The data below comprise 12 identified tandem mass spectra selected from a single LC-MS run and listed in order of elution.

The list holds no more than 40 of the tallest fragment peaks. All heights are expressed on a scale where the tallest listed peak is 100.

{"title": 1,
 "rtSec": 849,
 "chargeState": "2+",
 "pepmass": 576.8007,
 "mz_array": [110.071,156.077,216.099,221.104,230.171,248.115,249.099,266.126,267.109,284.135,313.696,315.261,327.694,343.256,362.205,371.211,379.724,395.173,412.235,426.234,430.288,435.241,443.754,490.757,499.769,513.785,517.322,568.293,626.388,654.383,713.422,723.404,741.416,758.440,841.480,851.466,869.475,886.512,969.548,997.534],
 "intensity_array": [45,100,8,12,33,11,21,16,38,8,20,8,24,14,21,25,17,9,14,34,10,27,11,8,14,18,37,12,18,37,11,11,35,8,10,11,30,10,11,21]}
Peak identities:
* 156.077 = y1
* 284.135 = y3
* 343.256 = b1
* 430.288 = b2
* 869.475 = b7
* 435.241 = b7(2+)
* 997.534 = b9
* 266.126 = y3-H2O
* 851.466 = b7-H2O
* 426.234 = b7-H2O(2+)
* 315.261 = a1
* 841.480 = a7
* 568.293 = parent-NH3(2+)
* 216.099 = internal-SGA
* 110.071 = immonium H
* 230.171 = intact tag
Suggested sequence: [TMT6plex]-LSHASSGAGH
Certainty: 0.90
Chemical formula: C45[13C]4H78N15[15N]O16
Precursor error: -1.5 ppm
Bond coverage: 4 of 9
Stretches of unproven order: H3-G7, A8-G9

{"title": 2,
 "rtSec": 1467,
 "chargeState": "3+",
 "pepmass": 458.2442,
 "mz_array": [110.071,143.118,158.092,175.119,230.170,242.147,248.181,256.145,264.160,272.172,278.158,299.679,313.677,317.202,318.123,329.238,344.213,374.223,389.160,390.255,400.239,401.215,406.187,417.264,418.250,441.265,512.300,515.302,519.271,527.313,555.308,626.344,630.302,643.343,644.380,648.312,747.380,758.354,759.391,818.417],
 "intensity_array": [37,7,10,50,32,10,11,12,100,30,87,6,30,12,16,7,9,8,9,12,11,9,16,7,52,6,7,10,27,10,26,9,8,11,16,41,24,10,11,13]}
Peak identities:
* 175.119 = y1
* 406.187 = y3
* 519.271 = y4
* 648.312 = y5
* 747.380 = y6
* 818.417 = y7
* 317.202 = b1
* 418.250 = b2
* 555.308 = b3
* 278.158 = b3(2+)
* 626.344 = b4
* 313.677 = b4(2+)
* 158.092 = y1-NH3
* 318.123 = y2-NH3
* 389.160 = y3-NH3
* 630.302 = y5-H2O
* 400.239 = b2-H2O
* 390.255 = a2
* 527.313 = a3
* 110.071 = immonium H
* 230.170 = intact tag
Suggested sequence: [TMT6plex]-STHAVELAC[Carbamidomethyl]R
Certainty: 0.99
Chemical formula: C54[13C]4H98N17[15N]O18S
Precursor error: -1.7 ppm
Bond coverage: 8 of 9
Stretches of unproven order: A8-C9

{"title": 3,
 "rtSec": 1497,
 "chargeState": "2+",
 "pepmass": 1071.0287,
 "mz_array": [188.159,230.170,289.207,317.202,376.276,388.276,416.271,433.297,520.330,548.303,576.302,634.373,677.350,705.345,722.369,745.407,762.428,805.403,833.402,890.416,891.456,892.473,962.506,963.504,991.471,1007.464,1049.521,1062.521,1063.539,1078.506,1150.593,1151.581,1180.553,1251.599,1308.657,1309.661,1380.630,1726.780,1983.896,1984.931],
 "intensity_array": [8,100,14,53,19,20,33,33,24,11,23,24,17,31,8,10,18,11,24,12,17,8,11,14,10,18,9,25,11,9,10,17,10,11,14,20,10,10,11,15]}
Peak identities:
* 376.276 = y1
* 433.297 = y2
* 520.330 = y3
* 634.373 = y4
* 762.428 = y5
* 962.506 = y7
* 1150.593 = y9
* 1308.657 = y11
* 317.202 = b1
* 416.271 = b2
* 576.302 = b3
* 705.345 = b4
* 833.402 = b5
* 890.416 = b6
* 991.471 = b7
* 1078.506 = b8
* 745.407 = y5-NH3
* 289.207 = a1
* 388.276 = a2
* 548.303 = a3
* 677.350 = a4
* 805.403 = a5
* 1062.521 = parent-NH3(2+)
* 230.170 = intact tag
* 1309.661 = y11 isotope
Suggested sequence: [TMT6plex]-SVC[Carbamidomethyl]EQGTSTAEQNSGK[TMT6plex]
Certainty: 0.99
Chemical formula: C80[13C]8H147N23[15N]2O34S
Precursor error: -2.0 ppm
Bond coverage: 14 of 15
Stretches of unproven order: A10-E11

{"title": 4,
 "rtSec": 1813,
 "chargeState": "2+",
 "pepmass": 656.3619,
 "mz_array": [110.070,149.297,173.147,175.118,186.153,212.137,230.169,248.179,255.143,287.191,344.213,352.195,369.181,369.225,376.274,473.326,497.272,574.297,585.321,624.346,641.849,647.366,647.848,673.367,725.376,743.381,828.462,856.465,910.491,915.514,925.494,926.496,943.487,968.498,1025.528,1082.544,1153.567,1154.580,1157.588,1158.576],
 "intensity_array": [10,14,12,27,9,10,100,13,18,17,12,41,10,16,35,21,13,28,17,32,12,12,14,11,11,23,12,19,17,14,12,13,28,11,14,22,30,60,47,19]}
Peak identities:
* 175.118 = y1
* 369.225 = y3
* 968.498 = y10
* 1025.528 = y11
* 287.191 = b1
* 344.213 = b2
* 585.321 = b5
* 743.381 = b7
* 856.465 = b8
* 943.487 = b9
* 255.143 = y2-NH3
* 352.195 = y3-NH3
* 725.376 = b7-H2O
* 925.494 = b9-H2O
* 647.366 = parent-H2O(2+)
* 647.848 = parent-NH3(2+)
* 230.169 = intact tag
* 926.496 = b9-H2O isotope
Suggested sequence: [TMT6plex]-GGPGSASLSPPR
Certainty: 0.99
Chemical formula: C53[13C]4H95N16[15N]O18
Precursor error: -4.0 ppm
Bond coverage: 7 of 11
Stretches of unproven order: P3-S5, A6-S7

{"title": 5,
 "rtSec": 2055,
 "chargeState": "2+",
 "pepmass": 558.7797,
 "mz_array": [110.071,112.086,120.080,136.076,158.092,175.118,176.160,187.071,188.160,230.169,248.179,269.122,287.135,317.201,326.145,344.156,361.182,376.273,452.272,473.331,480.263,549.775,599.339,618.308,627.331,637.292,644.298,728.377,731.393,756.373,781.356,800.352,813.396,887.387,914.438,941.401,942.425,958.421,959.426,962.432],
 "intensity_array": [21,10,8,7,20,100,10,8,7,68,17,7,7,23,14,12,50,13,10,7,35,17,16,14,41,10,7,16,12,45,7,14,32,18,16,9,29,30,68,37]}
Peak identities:
* 175.118 = y1
* 361.182 = y3
* 637.292 = y5
* 800.352 = y6
* 317.201 = b1
* 480.263 = b2
* 627.331 = b3
* 756.373 = b4
* 813.396 = b5
* 158.092 = y1-NH3
* 287.135 = y2-NH3
* 344.156 = y3-NH3
* 452.272 = a2
* 599.339 = a3
* 728.377 = a4
* 549.775 = parent-H2O(2+)
* 187.071 = internal-EG
* 112.086 = immonium R-NH3
* 120.080 = immonium F
* 136.076 = immonium Y
* 230.169 = intact tag
Suggested sequence: [TMT6plex]-SYFEGER
Certainty: 0.99
Chemical formula: C47[13C]4H74N11[15N]O16
Precursor error: -0.2 ppm
Bond coverage: 6 of 6
Stretches of unproven order: none

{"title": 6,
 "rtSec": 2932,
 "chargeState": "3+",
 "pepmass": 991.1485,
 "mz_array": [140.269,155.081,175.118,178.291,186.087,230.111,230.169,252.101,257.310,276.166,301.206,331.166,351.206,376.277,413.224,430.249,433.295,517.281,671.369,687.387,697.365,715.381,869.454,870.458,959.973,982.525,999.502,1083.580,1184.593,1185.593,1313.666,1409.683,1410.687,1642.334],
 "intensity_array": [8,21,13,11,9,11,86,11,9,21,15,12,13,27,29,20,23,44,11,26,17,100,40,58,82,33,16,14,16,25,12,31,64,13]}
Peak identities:
* 175.118 = y1
* 276.166 = y2
* 413.224 = y3
* 301.206 = b1
* 430.249 = b2
* 517.281 = b3
* 715.381 = b5
* 869.454 = b7
* 1083.580 = b9
* 870.458 = y8-CH4SO
* 999.502 = y9-CH4SO
* 1409.683 = y14-CH4SO
* 697.365 = b5-H2O
* 687.387 = a5
* 186.087 = internal-GAG
* 230.169 = intact tag
Suggested sequence: [TMT6plex]-AESPTPGLTQGTEPGAGQEGAM[Oxidation]FVHTR
Certainty: 0.90
Chemical formula: C123[13C]4H200N35[15N]O44S
Precursor error: -3.6 ppm
Bond coverage: 9 of 26
Stretches of unproven order: P4-T5, P6-G7, L8-T9, Q10-V24

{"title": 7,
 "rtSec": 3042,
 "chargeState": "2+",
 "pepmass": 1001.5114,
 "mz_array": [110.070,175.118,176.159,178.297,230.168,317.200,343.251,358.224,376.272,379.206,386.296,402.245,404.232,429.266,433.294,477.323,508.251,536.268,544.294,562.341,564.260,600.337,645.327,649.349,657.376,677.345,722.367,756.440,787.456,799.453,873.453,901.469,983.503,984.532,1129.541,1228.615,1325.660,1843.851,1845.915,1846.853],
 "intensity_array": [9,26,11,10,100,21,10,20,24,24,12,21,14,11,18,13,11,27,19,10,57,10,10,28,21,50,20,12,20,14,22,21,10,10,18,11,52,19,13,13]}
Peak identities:
* 175.118 = y1
* 402.245 = y4
* 645.327 = y6
* 1129.541 = y10
* 1228.615 = y11
* 1325.660 = y12
* 317.200 = b1
* 404.232 = b2
* 564.260 = b3
* 677.345 = b4
* 983.503 = b7-H2O
* 536.268 = a3
* 649.349 = a4
* 230.168 = intact tag
Suggested sequence: [TMT6plex]-SSC[Carbamidomethyl]LPVQQVENEGVAR
Certainty: 0.99
Chemical formula: C80[13C]4H141N24[15N]O29S
Precursor error: -3.5 ppm
Bond coverage: 9 of 15
Stretches of unproven order: Q7-E10, N11-E12, G13-A15

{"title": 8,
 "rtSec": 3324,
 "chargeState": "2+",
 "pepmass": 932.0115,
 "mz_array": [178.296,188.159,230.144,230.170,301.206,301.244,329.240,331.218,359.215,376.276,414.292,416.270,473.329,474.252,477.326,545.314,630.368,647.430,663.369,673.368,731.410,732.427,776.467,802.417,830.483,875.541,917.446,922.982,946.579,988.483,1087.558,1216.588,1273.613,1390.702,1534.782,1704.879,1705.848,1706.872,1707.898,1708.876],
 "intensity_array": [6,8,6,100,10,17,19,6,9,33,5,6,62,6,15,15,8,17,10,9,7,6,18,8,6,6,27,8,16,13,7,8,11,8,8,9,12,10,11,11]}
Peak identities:
* 376.276 = y1
* 477.326 = y2
* 647.430 = y4
* 776.467 = y5
* 875.541 = y6
* 946.579 = y7
* 1534.782 = y12
* 329.240 = b1
* 416.270 = b2
* 545.314 = b3
* 673.368 = b4
* 802.417 = b5
* 917.446 = b6
* 988.483 = b7
* 1087.558 = b8
* 1216.588 = b9
* 1273.613 = b10
* 301.244 = a1
* 230.170 = intact tag
Suggested sequence: [TMT6plex]-VSEQEDAVEGLTK[TMT6plex]
Certainty: 0.99
Chemical formula: C74[13C]8H137N17[15N]2O29
Precursor error: +2.5 ppm
Bond coverage: 12 of 12
Stretches of unproven order: none

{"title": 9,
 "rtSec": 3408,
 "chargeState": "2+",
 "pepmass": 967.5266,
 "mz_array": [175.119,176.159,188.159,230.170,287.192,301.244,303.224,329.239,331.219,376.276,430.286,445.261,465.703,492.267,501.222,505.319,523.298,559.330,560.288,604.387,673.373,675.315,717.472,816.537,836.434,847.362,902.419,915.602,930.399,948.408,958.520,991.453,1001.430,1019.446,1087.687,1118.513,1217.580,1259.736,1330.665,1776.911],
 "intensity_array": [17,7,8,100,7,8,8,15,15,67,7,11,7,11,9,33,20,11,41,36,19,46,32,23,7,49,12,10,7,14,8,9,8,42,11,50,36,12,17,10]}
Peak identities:
* 376.276 = y1
* 505.319 = y2
* 604.387 = y3
* 717.472 = y4
* 816.537 = y5
* 915.602 = y6
* 1087.687 = y8
* 1259.736 = y10
* 331.219 = b1
* 445.261 = b2
* 560.288 = b3
* 675.315 = b4
* 847.362 = b6
* 948.408 = b7
* 1019.446 = b8
* 1118.513 = b9
* 1217.580 = b10
* 1330.665 = b11
* 930.399 = b7-H2O
* 1001.430 = b8-H2O
* 303.224 = a1
* 991.453 = a8
* 958.520 = parent-H2O(2+)
* 230.170 = intact tag
Suggested sequence: [TMT6plex]-TNDDGDTAVVIVEK[TMT6plex]
Certainty: 0.99
Chemical formula: C77[13C]8H142N18[15N]2O30
Precursor error: -1.2 ppm
Bond coverage: 12 of 13
Stretches of unproven order: G5-D6

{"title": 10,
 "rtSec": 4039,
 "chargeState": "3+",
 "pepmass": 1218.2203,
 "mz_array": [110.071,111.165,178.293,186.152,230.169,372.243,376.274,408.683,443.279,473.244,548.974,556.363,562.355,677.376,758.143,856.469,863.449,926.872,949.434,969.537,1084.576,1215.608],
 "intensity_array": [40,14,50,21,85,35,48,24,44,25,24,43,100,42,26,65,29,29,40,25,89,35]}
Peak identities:
* 376.274 = y1
* 562.355 = y2
* 677.376 = y3
* 863.449 = y5
* 372.243 = b2
* 443.279 = b3
* 556.363 = b4
* 856.469 = b7
* 969.537 = b8
* 1084.576 = b9
* 1215.608 = b10
* 949.434 = b16(2+)
* 110.071 = immonium H
* 230.169 = intact tag
Suggested sequence: [TMT6plex]-AAALGQDLDMHDADEDASGSGGGQQYADDWK[TMT6plex]
Certainty: 0.90
Chemical formula: C147[13C]8H232N40[15N]2O58S
Precursor error: -1.0 ppm
Bond coverage: 12 of 30
Stretches of unproven order: A1-A2, G5-D7, H11-D16, A17-Y26, A27-D28

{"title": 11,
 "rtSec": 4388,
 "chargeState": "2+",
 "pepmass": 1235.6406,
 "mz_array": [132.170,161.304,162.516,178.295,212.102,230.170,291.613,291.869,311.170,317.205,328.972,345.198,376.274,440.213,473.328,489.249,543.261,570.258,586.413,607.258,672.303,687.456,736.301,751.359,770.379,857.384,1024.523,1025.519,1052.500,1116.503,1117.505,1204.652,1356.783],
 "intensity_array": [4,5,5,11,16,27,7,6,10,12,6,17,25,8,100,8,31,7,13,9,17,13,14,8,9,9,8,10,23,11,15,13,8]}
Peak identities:
* 376.274 = y1
* 473.328 = y2
* 586.413 = y3
* 687.456 = y4
* 345.198 = b1
* 607.258 = b3
* 736.301 = b4
* 1116.503 = b8
* 543.261 = b3-CH4SO
* 672.303 = b4-CH4SO
* 1052.500 = b8-CH4SO
* 317.205 = a1
* 212.102 = internal-PN
* 311.170 = internal-VPN
* 440.213 = internal-PNVE
* 230.170 = intact tag
Suggested sequence: [TMT6plex]-DM[Oxidation]DEPSPVPNVEEVTLPK[TMT6plex]
Certainty: 0.90
Chemical formula: C102[13C]8H178N22[15N]2O37S
Precursor error: -1.9 ppm
Bond coverage: 8 of 17
Stretches of unproven order: M2-D3, P5-V8, P9-V14

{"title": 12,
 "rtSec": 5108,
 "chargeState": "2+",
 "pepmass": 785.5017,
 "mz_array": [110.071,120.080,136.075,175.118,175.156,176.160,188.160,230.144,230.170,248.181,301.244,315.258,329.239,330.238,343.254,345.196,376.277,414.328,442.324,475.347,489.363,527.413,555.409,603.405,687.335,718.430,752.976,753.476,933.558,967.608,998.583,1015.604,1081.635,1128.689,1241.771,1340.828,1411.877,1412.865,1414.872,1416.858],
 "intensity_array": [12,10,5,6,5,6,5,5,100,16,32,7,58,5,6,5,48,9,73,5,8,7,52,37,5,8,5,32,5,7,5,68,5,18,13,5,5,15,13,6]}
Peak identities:
* 376.277 = y1
* 489.363 = y2
* 603.405 = y3
* 718.430 = y4
* 1015.604 = y7
* 1128.689 = y8
* 1241.771 = y9
* 329.239 = b1
* 442.324 = b2
* 555.409 = b3
* 967.608 = b7
* 998.583 = y7-NH3
* 301.244 = a1
* 414.328 = a2
* 527.413 = a3
* 230.170 = intact tag
Suggested sequence: [TMT6plex]-VILPSIDNIK[TMT6plex]
Certainty: 0.99
Chemical formula: C67[13C]8H130N14[15N]2O19
Precursor error: -1.2 ppm
Bond coverage: 7 of 9
Stretches of unproven order: P4-I6

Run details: Species listed for the study: Homo sapiens and Mus musculus. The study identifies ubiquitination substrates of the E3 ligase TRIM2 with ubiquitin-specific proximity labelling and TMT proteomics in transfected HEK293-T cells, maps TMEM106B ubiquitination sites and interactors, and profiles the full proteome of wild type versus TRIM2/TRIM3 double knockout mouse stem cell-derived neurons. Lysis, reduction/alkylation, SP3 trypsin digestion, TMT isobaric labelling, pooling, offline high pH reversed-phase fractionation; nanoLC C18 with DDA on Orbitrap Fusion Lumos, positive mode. Digestion protease: trypsin. Precursor fragmentation: HCD.